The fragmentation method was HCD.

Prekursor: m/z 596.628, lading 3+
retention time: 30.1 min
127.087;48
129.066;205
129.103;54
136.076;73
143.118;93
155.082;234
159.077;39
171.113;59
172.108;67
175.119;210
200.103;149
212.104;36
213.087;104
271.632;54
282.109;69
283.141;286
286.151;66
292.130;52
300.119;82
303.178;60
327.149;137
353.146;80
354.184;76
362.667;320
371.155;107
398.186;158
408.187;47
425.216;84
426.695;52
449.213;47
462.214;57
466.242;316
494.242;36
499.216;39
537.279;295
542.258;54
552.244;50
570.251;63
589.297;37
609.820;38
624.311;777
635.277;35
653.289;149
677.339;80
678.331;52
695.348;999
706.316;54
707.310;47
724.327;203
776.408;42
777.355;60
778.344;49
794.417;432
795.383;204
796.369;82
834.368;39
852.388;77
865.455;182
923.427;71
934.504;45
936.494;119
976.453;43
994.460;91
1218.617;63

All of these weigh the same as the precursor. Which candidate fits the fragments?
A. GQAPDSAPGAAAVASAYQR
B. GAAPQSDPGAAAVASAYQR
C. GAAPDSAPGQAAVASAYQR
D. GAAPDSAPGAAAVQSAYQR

It's C: GAAPDSAPGQAAVASAYQR. Matched b and y ions by option: 14 for A, 16 for B, 19 for C and 12 for D.

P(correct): 0.99
Labelled peaks: internal PG-CO 127.09, b2 129.07, immonium Y 136.08, internal AV-CO 143.12, internal PG 155.08, internal SA 159.08, internal AV 171.11, a3 172.11, y1 175.12, b3 200.10, internal PD 213.09, internal PDS-H2O 282.11, internal PGQ 283.14, y2-NH3 286.15, internal YQ 292.13, internal PDS 300.12, y2 303.18, internal APDS 371.16, internal PGQAA 425.22, y3-NH3 449.21, y3 466.24, b6 499.22, y4 537.28, a7 542.26, b7-H2O 552.24, b7 570.25, y12²⁺ 609.82, y5 624.31, y6-H2O 677.34, y6 695.35, b9-H2O 706.32, b9 724.33, y7-H2O 776.41, y7 794.42, b10-H2O 834.37, b10 852.39, y8 865.46, b11 923.43, y9 936.49, b12-H2O 976.45, b12 994.46, y12 1218.62